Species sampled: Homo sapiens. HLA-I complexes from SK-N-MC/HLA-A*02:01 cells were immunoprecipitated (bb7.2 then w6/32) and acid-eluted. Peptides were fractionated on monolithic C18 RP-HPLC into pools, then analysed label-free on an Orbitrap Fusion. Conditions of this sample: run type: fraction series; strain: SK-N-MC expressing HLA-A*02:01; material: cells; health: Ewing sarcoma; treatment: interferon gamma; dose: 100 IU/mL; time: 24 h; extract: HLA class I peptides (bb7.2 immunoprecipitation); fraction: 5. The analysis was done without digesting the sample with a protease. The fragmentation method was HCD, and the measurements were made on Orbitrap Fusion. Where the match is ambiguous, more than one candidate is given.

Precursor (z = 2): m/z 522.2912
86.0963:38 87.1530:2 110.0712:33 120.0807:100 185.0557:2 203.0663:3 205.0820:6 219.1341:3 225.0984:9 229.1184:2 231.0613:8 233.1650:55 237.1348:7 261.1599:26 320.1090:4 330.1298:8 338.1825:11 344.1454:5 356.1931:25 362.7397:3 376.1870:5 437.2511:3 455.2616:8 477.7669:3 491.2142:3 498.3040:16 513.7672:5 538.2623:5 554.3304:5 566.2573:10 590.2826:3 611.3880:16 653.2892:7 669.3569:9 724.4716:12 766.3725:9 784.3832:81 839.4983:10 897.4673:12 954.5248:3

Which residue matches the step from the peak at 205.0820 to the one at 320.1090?
A residue mass of 115.0269, that of aspartate (D), matches the observed gap of 115.0270.

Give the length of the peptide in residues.
9 residues long.

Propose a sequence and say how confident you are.
RILDLIDDA (prob. 0.99)

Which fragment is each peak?
L/I immonium 86.0963, y2 205.0820, y3 320.1090, IDD internal 344.1454, b6^2 362.7397, b8^2 477.7669, b4 498.3040, b5 611.3880, b6 724.4716, b7 839.4983, b8 954.5248
Another precursor seems to contribute: FLDDVVHSL (2+), giving y2 219.1341, b2 261.1599, y3 356.1931, b3 376.1870, y4 455.2616, b4 491.2142, y5 554.3304, b5 590.2826, y6 669.3569, y7 784.3832, y8 897.4673